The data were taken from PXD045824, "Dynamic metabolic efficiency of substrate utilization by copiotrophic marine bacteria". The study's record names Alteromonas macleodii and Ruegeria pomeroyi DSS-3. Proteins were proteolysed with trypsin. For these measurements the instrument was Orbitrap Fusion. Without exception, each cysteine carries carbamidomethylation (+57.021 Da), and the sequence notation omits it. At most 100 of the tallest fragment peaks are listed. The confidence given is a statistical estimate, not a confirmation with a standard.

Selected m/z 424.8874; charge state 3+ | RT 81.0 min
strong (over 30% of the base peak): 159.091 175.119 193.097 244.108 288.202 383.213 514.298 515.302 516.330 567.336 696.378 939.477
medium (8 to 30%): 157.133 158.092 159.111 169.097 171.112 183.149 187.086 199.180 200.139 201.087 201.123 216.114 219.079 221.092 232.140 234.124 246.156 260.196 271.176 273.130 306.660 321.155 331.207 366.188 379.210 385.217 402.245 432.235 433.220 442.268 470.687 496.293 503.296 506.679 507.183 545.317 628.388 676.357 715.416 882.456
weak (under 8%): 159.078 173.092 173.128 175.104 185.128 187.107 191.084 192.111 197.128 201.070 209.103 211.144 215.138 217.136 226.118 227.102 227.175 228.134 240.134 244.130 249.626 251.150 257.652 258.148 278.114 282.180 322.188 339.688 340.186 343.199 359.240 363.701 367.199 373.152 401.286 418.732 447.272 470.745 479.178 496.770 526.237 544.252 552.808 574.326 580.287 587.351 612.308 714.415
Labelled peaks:
y1-NH3: 158.092
imm. W: 159.091
b2: 171.112
y1: 175.119
y3²⁺: 192.111
y2: 246.156
internal GYG: 278.114
internal ALH: 322.188
y6-H2O²⁺: 339.688
y3-NH3: 366.188
internal GWE: 373.152
y3: 383.213
y7-NH3²⁺: 433.220
y4: 496.293
y5: 567.336
y10²⁺: 580.287
y6: 696.378
y7: 882.456
y8: 939.477
Suggested sequence: LGYGWEALHAR [0.99]
PTMs: none
Chemical formula: C59H85N17O15
Error: -0.6 ppm
Intensity explained: 37%
Cleavages seen: 10 of 10
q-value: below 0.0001
Source protein: CaiB/BaiF family protein (SPO2040, Q5LRT4)
Protein positions: 104-114
Neutral mass: 1271.640 Da